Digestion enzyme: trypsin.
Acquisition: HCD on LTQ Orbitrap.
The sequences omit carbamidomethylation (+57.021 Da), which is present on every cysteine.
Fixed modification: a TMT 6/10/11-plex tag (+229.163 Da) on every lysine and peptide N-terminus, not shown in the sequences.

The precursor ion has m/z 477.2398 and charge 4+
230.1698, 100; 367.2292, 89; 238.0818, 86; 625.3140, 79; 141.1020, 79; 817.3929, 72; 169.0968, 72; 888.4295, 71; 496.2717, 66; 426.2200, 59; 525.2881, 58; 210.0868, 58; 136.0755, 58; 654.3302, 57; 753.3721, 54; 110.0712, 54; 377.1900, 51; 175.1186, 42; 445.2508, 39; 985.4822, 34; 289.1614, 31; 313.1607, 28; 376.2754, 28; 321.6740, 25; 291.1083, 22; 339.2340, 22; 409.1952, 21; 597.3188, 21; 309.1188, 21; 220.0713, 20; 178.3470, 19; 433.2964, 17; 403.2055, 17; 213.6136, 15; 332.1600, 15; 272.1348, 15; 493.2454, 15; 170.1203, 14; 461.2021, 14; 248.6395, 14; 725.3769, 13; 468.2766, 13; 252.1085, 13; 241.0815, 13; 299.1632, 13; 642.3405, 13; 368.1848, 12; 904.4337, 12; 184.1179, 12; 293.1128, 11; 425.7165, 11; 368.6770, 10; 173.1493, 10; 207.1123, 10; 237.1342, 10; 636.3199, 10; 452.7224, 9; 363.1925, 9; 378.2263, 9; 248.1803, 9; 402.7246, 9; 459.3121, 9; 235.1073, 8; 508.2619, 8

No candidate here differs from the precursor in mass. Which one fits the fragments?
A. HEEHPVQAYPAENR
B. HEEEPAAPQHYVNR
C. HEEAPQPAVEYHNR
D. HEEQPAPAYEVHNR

Candidate D, HEEQPAPAYEVHNR.

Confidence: 0.99
Fragment matches: {"110.0712": "imm H", "136.0755": "imm Y", "141.1020": "int PA-CO", "169.0968": "int PA", "175.1186": "y1", "184.1179": "b1(2+)", "207.1123": "int AY-CO", "213.6136": "y3(2+)", "230.1698": "cleaved tag", "235.1073": "int AY", "237.1342": "int VH", "248.6395": "b2(2+)", "252.1085": "int HN", "272.1348": "y2-NH3", "289.1614": "y2", "293.1128": "int YE", "313.1607": "b3(2+)", "332.1600": "int PAY", "339.2340": "a1", "367.2292": "b1", "368.1848": "b4-H2O(2+)", "368.6770": "b4-NH3(2+)", "377.1900": "b4(2+)", "425.7165": "b5(2+)", "426.2200": "y3", "452.7224": "b6-NH3(2+)", "461.2021": "int PAYE", "468.2766": "a2", "493.2454": "y8(2+)", "496.2717": "b2", "508.2619": "y4-NH3", "525.2881": "y4", "597.3188": "a3", "625.3140": "b3", "636.3199": "y5-H2O", "654.3302": "y5", "725.3769": "a4", "753.3721": "b4", "817.3929": "y6", "888.4295": "y7", "904.4337": "b6-NH3", "985.4822": "y8"}